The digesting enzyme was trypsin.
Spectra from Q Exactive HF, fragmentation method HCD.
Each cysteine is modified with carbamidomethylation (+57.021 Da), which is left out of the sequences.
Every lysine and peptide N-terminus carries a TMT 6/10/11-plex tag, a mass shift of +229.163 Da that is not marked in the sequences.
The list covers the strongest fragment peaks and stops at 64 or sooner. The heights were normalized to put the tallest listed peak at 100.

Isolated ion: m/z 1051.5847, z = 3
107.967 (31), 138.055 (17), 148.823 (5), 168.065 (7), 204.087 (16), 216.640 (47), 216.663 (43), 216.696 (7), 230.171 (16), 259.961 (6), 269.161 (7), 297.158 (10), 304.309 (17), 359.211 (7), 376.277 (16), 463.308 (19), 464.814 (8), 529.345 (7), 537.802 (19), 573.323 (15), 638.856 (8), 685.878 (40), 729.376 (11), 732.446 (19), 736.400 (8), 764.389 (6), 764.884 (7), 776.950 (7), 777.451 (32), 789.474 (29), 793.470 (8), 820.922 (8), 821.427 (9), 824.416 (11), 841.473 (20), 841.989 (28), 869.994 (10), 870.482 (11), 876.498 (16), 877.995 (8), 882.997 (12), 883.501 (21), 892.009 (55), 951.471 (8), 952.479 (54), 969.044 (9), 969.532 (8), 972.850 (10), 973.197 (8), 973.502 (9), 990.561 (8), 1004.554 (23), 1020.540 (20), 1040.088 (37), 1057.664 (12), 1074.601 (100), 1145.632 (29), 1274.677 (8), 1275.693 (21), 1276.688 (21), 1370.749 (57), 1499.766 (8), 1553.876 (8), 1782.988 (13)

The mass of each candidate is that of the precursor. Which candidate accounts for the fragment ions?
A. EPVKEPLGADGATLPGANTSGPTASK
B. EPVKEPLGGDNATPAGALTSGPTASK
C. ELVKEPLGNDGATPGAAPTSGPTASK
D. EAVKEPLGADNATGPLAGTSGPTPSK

It's C: ELVKEPLGNDGATPGAAPTSGPTASK. Matched fragment ions of the b and y series: 6 for A, 6 for B, 24 for C and 4 for D.

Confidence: 99%
Fragment ions:
mz,ion
1074.601,y9
1370.749,y13
892.009,b13(2+)
685.878,y13(2+)
1040.088,b17(2+)
777.451,b10(2+)
789.474,y6
1145.632,y10
1004.554,b16(2+)
883.501,b13-17(2+)
841.473,b12(2+)
463.308,y2
732.446,y5
537.802,y9(2+)
230.171,tag ion
876.498,y7
376.277,y1
573.323,y10(2+)
1782.988,b13
882.997,b13-18(2+)
1057.664,b5
297.158,internal PGAA
969.044,b15(2+)
1553.876,b10
736.400,y14(2+)
464.814,b4(2+)
359.211,b1
529.345,b5(2+)